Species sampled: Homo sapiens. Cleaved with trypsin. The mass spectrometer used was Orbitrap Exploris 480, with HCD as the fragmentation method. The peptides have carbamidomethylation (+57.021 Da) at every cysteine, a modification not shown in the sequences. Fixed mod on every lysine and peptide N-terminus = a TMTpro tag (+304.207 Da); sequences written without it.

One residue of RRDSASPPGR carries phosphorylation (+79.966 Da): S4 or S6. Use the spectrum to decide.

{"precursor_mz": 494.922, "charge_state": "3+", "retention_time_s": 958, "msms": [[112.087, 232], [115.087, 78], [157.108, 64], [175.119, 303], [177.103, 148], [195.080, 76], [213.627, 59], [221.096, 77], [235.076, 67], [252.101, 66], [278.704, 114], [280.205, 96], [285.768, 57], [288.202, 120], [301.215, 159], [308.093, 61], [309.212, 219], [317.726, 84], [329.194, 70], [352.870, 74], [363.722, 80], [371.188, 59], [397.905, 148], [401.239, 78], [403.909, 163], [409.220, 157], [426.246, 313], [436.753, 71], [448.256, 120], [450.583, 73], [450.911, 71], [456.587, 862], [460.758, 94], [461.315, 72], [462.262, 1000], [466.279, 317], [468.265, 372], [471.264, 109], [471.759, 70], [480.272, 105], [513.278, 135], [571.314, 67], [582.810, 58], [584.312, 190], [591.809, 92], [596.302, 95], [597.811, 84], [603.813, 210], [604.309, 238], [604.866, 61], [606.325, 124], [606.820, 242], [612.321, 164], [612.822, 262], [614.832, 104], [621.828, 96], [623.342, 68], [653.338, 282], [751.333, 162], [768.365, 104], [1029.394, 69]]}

Judged by y(5) at 513.278 and y(6) at 584.312, the fit is to S4 and not to S6. The residue carrying it is S4: RRDS[+79.9663]ASPPGR.

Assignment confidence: 99%
Explained peaks: 462.262 parent-H3PO4+++; 426.246 y(4); 175.119 y(1); 653.338 y(7)-H3PO4; 112.087 imm R-NH3; 309.212 b(2)++; 584.312 y(6); 409.220 y(4)-NH3; 513.278 y(5); 480.272 b(6)-H3PO4++; 768.365 y(8)-H3PO4; 401.239 b(4)-H3PO4++; 461.315 b(1); 436.753 b(5)-H3PO4++; 329.194 y(3); 157.108 y(1)-H2O; 213.627 y(4)++